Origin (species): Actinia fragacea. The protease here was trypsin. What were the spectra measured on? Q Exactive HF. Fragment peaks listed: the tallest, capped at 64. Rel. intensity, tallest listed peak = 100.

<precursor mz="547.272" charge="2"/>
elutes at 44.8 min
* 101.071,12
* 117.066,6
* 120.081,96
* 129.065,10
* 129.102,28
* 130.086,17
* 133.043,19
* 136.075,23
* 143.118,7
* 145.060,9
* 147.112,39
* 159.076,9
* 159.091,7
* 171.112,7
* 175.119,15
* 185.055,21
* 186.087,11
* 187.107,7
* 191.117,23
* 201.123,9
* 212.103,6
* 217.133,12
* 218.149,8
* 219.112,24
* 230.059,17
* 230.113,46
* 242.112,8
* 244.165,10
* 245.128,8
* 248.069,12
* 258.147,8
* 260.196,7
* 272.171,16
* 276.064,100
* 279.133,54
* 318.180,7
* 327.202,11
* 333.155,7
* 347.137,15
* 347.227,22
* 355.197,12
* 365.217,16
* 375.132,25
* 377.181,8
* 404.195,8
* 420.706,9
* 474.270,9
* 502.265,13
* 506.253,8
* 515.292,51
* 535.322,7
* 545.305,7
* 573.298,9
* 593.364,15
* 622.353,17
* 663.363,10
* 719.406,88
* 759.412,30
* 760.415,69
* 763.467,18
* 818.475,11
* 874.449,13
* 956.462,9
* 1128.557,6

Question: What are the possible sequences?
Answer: C[Carbamidomethyl]DVPSGLFAK
Certainty: 0.99

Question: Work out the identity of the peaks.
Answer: 147.112 y1 | 218.149 y2 | 365.217 y3 | 535.322 y5 | 622.353 y6 | 719.406 y7 | 818.475 y8 | 276.064 b2 | 375.132 b3 | 129.102 y1-H2O | 130.086 y1-NH3 | 201.123 y2-NH3 | 133.043 a1 | 248.069 a2 | 347.137 a3 | 242.112 int(PSG) | 318.180 int(GLF) | 355.197 int(PSGL) | 502.265 int(PSGLF) | 573.298 int(PSGLFA) | 120.081 immonium F